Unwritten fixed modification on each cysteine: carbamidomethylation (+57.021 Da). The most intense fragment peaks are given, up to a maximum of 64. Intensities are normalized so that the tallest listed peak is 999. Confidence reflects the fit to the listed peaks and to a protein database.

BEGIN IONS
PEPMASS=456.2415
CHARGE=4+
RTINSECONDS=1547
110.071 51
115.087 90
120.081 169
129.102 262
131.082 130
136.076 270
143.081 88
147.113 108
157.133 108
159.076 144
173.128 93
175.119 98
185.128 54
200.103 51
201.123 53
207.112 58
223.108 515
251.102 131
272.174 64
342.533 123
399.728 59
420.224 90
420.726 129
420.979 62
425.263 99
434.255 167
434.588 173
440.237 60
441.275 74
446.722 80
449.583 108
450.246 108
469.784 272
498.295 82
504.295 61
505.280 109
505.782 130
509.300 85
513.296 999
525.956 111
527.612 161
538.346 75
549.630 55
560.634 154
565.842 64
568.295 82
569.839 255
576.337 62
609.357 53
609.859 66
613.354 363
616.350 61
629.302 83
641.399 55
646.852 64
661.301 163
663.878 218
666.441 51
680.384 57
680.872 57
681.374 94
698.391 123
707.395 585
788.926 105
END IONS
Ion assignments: 513.296 is y9++ | 707.395 is y13++ | 223.108 is SY-CO internal | 613.354 is y11++ | 469.784 is y8++ | 136.076 is Y immonium | 569.839 is y10++ | 663.878 is y12++ | 159.076 is b2+ | 251.102 is SY internal | 131.082 is a2+ | 342.533 is y9+++ | 698.391 is y13-H2O++ | 788.926 is y14++ | 425.263 is y3+ | 175.119 is y1+ | 173.128 is SL-CO internal | 538.346 is y4+ | 504.295 is y9-H2O++ | 201.123 is SL internal | 666.441 is y5+ | 110.071 is H immonium
Proposed peptide: ASSYSTSLSGSQKIHLR, 0.99
Chemical formula: C77H128N24O27
Precursor mass error: -0.6 ppm
Neutral mass: 1820.937 Da

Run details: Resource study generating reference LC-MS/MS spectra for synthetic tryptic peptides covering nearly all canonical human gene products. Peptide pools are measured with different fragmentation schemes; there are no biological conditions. Sample details: run type: standard. Fragmentation mode: HCD. The sample consists of synthetic peptides.